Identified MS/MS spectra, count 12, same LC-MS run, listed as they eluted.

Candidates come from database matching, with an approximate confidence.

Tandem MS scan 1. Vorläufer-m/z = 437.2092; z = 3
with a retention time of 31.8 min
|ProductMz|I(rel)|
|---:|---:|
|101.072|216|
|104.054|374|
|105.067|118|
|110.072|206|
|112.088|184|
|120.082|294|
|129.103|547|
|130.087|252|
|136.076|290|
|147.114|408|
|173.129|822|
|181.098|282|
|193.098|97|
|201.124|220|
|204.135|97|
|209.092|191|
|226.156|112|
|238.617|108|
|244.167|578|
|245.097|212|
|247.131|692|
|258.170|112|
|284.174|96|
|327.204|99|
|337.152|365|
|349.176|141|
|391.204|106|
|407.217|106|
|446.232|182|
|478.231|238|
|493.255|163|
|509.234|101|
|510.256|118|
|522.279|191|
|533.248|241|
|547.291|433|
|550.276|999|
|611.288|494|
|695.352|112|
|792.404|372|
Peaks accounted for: 101.072 (imm. Q), 104.054 (imm. M), 112.088 (imm. R-NH3), 129.103 (y1-H2O), 130.087 (y1-NH3), 136.076 (imm. Y), 147.114 (y1), 209.092 (b2-H2O), 226.156 (y2-H2O), 244.167 (y2), 245.097 (int(M[Oxidation]P)), 247.131 (b4-H2O^2), 327.204 (y3-CH4SO), 337.152 (b3-H2O), 391.204 (y3), 446.232 (y8-CH4SO^2), 478.231 (y8^2), 493.255 (b4-H2O), 547.291 (y5-CH4SO), 550.276 (b5-H2O), 611.288 (y5)
Possible identities:
- EPQRGMGYM[Oxidation]PK (0.99)

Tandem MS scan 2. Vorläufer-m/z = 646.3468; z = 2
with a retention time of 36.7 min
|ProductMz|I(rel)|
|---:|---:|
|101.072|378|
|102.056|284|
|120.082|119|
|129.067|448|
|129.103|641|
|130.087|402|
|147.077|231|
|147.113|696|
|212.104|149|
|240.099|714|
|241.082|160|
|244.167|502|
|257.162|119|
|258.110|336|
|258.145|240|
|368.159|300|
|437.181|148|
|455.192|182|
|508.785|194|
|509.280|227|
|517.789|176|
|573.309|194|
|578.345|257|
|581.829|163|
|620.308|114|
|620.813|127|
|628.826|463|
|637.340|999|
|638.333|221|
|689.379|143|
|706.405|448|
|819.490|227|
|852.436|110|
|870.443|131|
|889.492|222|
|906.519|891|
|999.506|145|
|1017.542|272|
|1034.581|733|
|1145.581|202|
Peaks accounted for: 101.072 (imm. Q), 102.056 (a1), 120.082 (imm. F), 129.103 (y1-H2O), 130.087 (y1-NH3), 147.113 (y1), 240.099 (b2-H2O), 241.082 (b2-NH3), 257.162 (y2-H2O), 258.110 (b2), 258.145 (y2-NH3), 368.159 (b3-H2O), 455.192 (b4-H2O), 508.785 (y8-H2O^2), 509.280 (y8-NH3^2), 517.789 (y8^2), 573.309 (y9-NH3^2), 578.345 (y4), 581.829 (y9^2), 637.340 (prec-H2O^2), 689.379 (y5-NH3), 706.405 (y5), 819.490 (y6), 852.436 (b7-H2O), 870.443 (b7), 889.492 (y7-NH3), 906.519 (y7), 999.506 (b8-H2O), 1017.542 (y8-NH3), 1034.581 (y8), 1145.581 (b9)
Possible identities:
- EQQSLQRFQK (0.99)

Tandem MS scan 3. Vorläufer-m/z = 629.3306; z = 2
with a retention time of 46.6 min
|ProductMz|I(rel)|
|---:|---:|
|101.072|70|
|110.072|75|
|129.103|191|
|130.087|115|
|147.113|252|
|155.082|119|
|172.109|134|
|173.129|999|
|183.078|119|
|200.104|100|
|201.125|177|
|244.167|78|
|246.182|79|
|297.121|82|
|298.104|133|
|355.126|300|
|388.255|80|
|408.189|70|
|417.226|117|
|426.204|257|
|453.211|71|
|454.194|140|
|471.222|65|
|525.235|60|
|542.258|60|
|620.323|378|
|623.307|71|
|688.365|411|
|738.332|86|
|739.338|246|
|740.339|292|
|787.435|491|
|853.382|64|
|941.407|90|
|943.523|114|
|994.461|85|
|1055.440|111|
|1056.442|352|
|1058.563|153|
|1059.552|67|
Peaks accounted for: 101.072 (a1), 129.103 (y1-H2O), 130.087 (y1-NH3), 147.113 (y1), 172.109 (a2), 183.078 (b2-NH3), 200.104 (b2), 246.182 (y2), 297.121 (b3-H2O), 298.104 (b3-NH3), 355.126 (b4-NH3), 388.255 (y4), 453.211 (b5-H2O), 454.194 (b5-NH3), 471.222 (b5), 620.323 (prec-H2O^2), 688.365 (y7), 787.435 (y8), 943.523 (y10), 994.461 (b11-H2O)
Possible identities:
- QAN[Deamidated]GVVGNEAAVK (0.99)

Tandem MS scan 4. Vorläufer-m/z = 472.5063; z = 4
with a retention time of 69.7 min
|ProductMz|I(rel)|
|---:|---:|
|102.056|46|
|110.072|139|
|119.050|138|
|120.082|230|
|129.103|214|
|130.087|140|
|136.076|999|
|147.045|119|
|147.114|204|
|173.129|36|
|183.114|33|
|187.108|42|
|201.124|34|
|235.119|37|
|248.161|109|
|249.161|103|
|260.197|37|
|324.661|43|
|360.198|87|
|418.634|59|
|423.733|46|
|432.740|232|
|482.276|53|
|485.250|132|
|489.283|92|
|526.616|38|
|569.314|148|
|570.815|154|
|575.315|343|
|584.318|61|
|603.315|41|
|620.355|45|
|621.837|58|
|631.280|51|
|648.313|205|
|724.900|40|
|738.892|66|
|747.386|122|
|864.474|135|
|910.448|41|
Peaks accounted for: 102.056 (imm. E), 110.072 (imm. H), 129.103 (y1-H2O), 130.087 (y1-NH3), 136.076 (imm. Y), 147.114 (y1), 235.119 (int(PH)), 248.161 (y2), 324.661 (b6^2), 423.733 (y7-H2O^2), 432.740 (y7^2), 482.276 (y4), 489.283 (y8^2), 570.815 (y9^2), 575.315 (y15^3), 620.355 (y10^2), 631.280 (b6-NH3), 648.313 (b6), 747.386 (b7), 864.474 (y7), 910.448 (b8)
Possible identities:
- YGRVGDVYIPREPHTK (0.99)

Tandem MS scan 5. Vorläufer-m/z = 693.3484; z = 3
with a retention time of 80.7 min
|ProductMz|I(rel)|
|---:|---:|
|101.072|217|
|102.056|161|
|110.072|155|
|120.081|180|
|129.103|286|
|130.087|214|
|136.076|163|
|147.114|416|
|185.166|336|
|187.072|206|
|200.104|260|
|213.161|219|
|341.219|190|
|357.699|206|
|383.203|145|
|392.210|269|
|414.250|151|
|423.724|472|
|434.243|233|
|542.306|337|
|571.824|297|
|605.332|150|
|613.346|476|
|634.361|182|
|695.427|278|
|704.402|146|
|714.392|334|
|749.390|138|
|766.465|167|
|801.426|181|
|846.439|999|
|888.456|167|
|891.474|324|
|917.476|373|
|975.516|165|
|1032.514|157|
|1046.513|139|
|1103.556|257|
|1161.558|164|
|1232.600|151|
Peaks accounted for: 101.072 (imm. Q), 102.056 (imm. E), 129.103 (y1-H2O), 130.087 (y1-NH3), 147.114 (y1), 187.072 (int(GE)), 200.104 (int(AQ)), 357.699 (b7^2), 392.210 (b8-H2O^2), 414.250 (b4), 423.724 (y7^2), 434.243 (y3), 542.306 (b5), 613.346 (b6), 634.361 (y5), 714.392 (b7), 749.390 (y6), 801.426 (b8), 846.439 (y7), 888.456 (b9), 917.476 (y8), 1032.514 (b11), 1046.513 (y9), 1103.556 (y10), 1161.558 (b12), 1232.600 (b13)
Possible identities:
- RSVAQATSSSGEAPDSITWK (0.99)

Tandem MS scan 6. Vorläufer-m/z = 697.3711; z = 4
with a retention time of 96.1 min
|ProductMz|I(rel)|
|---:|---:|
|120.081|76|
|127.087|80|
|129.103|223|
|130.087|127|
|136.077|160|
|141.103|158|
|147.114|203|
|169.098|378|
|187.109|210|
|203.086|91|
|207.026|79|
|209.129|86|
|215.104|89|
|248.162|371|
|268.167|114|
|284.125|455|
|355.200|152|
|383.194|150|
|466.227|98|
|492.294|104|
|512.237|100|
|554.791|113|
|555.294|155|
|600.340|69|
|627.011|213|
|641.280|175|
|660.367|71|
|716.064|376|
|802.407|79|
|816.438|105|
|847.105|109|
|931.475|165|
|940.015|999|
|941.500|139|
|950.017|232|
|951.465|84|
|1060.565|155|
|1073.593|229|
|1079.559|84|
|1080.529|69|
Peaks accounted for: 129.103 (y1-H2O), 130.087 (y1-NH3), 141.103 (a2), 147.114 (y1), 169.098 (b2), 187.109 (int(DV-CO)), 215.104 (int(DV)), 248.162 (y2), 268.167 (int(PAV)), 284.125 (b3), 355.200 (a4), 383.194 (b4), 512.237 (b5), 627.011 (y17^3), 641.280 (b6), 716.064 (y20^3), 847.105 (b24^3), 940.015 (y17^2), 1073.593 (y20^2)
Possible identities:
- PADVEEPAVPQTPRVASIQGRPQDTK (0.90)

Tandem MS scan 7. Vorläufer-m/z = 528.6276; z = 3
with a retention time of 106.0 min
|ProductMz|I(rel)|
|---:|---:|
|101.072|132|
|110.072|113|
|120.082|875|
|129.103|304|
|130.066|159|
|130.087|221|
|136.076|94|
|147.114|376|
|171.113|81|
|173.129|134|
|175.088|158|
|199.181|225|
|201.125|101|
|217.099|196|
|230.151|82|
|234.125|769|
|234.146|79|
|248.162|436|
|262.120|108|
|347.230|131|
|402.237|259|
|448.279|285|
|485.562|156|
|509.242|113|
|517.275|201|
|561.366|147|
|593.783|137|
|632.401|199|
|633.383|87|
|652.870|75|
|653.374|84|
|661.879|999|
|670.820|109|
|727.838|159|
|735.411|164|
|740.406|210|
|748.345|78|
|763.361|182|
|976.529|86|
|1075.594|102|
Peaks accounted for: 101.072 (imm. Q), 120.082 (imm. F), 129.103 (y1-H2O), 130.087 (y1-NH3), 147.114 (y1), 173.129 (int(TV-CO)), 201.125 (int(TV)), 230.151 (y2-H2O), 234.125 (a2), 248.162 (y2), 262.120 (b2), 347.230 (y3), 448.279 (y4), 561.366 (y5), 632.401 (y6), 652.870 (y12-H2O^2), 653.374 (y12-H2O^2 13C), 661.879 (y12^2), 735.411 (y13^2)
Possible identities:
- NFGTRTFQAITVTK (0.99)

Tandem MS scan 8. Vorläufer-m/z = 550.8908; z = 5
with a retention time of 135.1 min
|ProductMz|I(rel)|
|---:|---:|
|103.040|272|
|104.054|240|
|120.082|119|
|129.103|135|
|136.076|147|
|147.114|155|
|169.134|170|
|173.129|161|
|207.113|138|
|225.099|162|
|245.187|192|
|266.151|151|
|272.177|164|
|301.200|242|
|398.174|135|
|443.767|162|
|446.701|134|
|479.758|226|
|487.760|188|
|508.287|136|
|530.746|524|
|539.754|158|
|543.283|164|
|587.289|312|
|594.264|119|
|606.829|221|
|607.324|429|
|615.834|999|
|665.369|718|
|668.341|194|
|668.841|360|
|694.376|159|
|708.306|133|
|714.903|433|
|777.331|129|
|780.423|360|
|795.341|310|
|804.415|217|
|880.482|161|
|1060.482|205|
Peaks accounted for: 104.054 (imm. M), 129.103 (y1-H2O), 147.114 (y1), 301.200 (y5^2), 398.174 (b8^2), 443.767 (y8^2), 446.701 (b9^2), 508.287 (y9^2), 530.746 (b11-H2O^2), 539.754 (b11^2), 587.289 (b12-H2O^2), 594.264 (b6), 606.829 (y11-H2O^2), 607.324 (y11-NH3^2), 615.834 (y11^2), 665.369 (y12^2), 708.306 (b7), 714.903 (y13^2), 777.331 (b8-H2O), 780.423 (y14^2), 795.341 (b8), 880.482 (y16^2), 1060.482 (b11-H2O)
Possible identities:
- N[Deamidated]GNHVANSPVSIMVVQSEIGDARRAK (0.90)
- NGN[Deamidated]HVANSPVSIMVVQSEIGDARRAK (0.05)

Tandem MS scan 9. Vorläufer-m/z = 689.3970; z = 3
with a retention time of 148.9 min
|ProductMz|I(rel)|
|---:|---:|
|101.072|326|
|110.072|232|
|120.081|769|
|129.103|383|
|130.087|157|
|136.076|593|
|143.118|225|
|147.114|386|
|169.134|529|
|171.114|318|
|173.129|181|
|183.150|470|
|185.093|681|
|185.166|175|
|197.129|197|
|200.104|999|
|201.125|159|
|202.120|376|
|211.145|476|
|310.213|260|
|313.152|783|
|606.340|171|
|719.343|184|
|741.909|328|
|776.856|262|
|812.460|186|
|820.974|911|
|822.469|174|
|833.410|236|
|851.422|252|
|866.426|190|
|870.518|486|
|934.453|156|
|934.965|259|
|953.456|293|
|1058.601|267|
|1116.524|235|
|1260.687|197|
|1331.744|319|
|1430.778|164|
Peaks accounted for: 101.072 (imm. Q), 129.103 (y1-H2O), 130.087 (y1-NH3), 147.114 (y1), 185.093 (b2), 310.213 (int(PIV)), 313.152 (b3), 812.460 (y16-NH3^2), 820.974 (y16^2), 870.518 (y8), 1058.601 (y10), 1260.687 (y12), 1331.744 (y13)
Possible identities:
- [Acetyl]-AAQIPIVATTSTPGIVRNSK (0.90)

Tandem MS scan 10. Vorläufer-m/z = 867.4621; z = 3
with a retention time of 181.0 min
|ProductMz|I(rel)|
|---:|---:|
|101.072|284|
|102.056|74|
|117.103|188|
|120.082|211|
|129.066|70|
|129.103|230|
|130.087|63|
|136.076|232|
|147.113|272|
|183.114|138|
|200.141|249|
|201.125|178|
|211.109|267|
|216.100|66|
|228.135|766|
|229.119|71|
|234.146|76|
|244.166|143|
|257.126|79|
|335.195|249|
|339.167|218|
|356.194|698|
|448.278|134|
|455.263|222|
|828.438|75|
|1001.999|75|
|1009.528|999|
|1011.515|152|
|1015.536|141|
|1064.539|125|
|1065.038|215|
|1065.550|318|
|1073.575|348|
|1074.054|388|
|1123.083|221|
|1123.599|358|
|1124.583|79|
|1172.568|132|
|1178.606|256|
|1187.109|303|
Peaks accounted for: 101.072 (imm. Q), 129.103 (y1-H2O), 130.087 (y1-NH3), 147.113 (y1), 200.141 (a2), 211.109 (b2-NH3), 228.135 (b2), 234.146 (y2), 257.126 (int(QQ)), 335.195 (y3), 339.167 (b3-NH3), 356.194 (b3), 448.278 (y4), 455.263 (b4), 1009.528 (y18^2), 1065.038 (y19-NH3^2), 1123.083 (y20^2), 1124.583 (b20-H2O^2), 1178.606 (y21-NH3^2), 1187.109 (y21^2)
Possible identities:
- VQQVQPAMQAVIRTDMDQIITSK (0.90)

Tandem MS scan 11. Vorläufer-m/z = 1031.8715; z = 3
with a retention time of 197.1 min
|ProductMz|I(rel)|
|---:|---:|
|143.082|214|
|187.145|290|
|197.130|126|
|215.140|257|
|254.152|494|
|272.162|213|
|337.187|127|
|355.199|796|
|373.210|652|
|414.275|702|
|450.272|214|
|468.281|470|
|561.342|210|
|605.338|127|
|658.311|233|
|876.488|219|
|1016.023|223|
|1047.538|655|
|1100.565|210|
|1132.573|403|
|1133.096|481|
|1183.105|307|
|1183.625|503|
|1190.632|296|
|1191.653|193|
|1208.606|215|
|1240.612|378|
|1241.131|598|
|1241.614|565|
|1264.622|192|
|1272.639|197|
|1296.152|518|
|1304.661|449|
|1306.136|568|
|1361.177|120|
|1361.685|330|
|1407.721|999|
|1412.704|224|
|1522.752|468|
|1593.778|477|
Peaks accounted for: 187.145 (int(TI-CO)), 197.130 (int(TI-H2O)), 215.140 (int(TI)), 254.152 (b3-H2O), 272.162 (b3), 355.199 (b4-H2O), 373.210 (b4), 468.281 (b5-H2O), 605.338 (y6), 876.488 (y9), 1047.538 (y20^2), 1132.573 (y22^2), 1183.105 (y23^2), 1190.632 (y12), 1240.612 (y24^2), 1296.152 (y25-NH3^2), 1304.661 (y25^2), 1361.177 (y26^2), 1361.685 (y26^2 13C)
Possible identities:
- GTITIQDTGIGM[Oxidation]TQEELVSNLGTIARSGSK (0.90)

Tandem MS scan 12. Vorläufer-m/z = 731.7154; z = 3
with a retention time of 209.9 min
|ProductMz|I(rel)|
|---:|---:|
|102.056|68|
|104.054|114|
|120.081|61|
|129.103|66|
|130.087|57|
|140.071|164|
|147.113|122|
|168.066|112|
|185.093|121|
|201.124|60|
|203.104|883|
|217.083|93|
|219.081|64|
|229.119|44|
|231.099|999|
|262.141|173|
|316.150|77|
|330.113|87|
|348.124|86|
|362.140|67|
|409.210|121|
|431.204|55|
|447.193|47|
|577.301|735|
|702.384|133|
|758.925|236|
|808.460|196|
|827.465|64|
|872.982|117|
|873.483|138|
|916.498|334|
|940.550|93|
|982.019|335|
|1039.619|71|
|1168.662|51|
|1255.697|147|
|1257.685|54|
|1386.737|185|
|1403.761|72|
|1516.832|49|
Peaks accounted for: 102.056 (imm. E), 104.054 (imm. M), 120.081 (imm. F), 129.103 (y1-H2O), 130.087 (y1-NH3), 147.113 (y1), 201.124 (int(EV-CO)), 203.104 (a2), 217.083 (int(SE)), 219.081 (int(MS)), 229.119 (int(EV)), 231.099 (b2), 262.141 (y2), 316.150 (int(SEV)), 330.113 (int(EMS-H2O)), 348.124 (int(EMS)), 362.140 (b3), 409.210 (y3), 447.193 (int(MSEV)), 577.301 (y5), 702.384 (y12^2), 758.925 (y13^2), 808.460 (y14^2), 872.982 (y15^2), 873.483 (y15^2 13C), 916.498 (y16^2), 982.019 (y17^2), 1386.737 (y12-NH3), 1403.761 (y12), 1516.832 (y13)
Possible identities:
- TEMSEVLTEILRVDPAFDK (0.99)

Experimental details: The specimen is from Homo sapiens. Sample details: method: Q Exactive, LC-MS/MS. The enzyme used for digestion was trypsin. MS/MS fragmentation: HCD.